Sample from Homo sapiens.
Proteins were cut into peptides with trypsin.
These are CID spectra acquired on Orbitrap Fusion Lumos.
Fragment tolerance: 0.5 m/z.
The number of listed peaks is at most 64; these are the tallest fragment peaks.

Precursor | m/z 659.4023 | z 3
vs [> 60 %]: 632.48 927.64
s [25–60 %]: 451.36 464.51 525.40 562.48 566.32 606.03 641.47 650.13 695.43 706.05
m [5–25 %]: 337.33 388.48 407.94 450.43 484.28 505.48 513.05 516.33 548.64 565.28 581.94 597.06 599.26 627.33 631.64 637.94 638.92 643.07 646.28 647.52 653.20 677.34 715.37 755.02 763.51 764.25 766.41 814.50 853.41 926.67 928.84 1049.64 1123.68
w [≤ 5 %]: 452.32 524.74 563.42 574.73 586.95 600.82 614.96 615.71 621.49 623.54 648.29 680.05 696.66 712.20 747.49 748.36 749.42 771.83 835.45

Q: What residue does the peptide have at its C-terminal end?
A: Lysine (K)

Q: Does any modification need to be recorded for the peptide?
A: Yes (a TMTpro tag on the N-terminus and a TMTpro tag on K13).

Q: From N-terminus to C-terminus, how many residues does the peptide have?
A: 13 amino acid residues.

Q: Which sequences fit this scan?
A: [+304.2071]-SIPIVLPVSAEDK[+304.2071] (firm)

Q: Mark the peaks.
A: b5++ (407.94) | y1 (451.36) | y1 iso1 (452.32) | b6++ (464.51) | b2 (505.48) | b7++ (513.05) | y7-H2O++ (516.33) | y7++ (525.40) | b8++ (562.48) | y2 (566.32) | y8++ (581.94) | b9-H2O++ (597.06) | b9++ (606.03) | y9++ (631.64) | b10-H2O++ (632.48) | b10++ (641.47) | y3-H2O (677.34) | y3 (695.43) | b11++ (706.05) | b4 (715.37) | y4-H2O (748.36) | b12++ (763.51) | y4 (766.41) | b5 (814.50) | y5-H2O (835.45) | y5 (853.41) | b6 (927.64) | b6 iso1 (928.84) | y7 (1049.64) | b8 (1123.68)

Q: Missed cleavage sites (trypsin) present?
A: No site was missed.

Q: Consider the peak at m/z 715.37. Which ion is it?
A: m/z 715.37 is labelled b4, which refers to the first 4 residues (SIPI), charge 1+.

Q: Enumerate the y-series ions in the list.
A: y1, y2, y3, y4, y5, y7, y8 and y9.